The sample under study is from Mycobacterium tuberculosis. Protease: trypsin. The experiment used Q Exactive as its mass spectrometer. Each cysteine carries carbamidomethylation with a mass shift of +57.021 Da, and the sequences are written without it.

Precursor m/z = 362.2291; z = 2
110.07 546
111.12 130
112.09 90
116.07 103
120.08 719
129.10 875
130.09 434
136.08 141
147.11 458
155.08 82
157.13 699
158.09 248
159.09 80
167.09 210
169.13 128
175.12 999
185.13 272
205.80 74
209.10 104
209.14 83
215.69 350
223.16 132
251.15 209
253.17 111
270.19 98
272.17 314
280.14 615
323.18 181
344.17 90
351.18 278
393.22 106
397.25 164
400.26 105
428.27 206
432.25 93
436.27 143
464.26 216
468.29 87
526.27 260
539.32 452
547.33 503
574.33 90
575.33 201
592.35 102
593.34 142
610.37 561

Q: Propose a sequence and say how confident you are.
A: LAAAHLK (confidence 98%)

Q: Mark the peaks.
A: 147.11 is y1, 397.25 is y3, 468.29 is y4, 539.32 is y5, 610.37 is y6, 185.13 is b2, 464.26 is b5, 129.10 is y1-18, 130.09 is y1-17, 593.34 is y6-17, 157.13 is a2, 436.27 is a5, 280.14 is int. AAH, 351.18 is int. AAAH, 110.07 is imm(H)

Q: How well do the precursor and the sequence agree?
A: We calculate m/z 362.2292, so the error is -0.4 ppm.

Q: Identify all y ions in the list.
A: y1, y3, y4, y5 and y6.

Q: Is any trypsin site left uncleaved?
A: There are none.

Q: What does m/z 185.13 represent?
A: Peak at m/z 185.13, assigned b2: the first 2 residues (LA), charge 1+.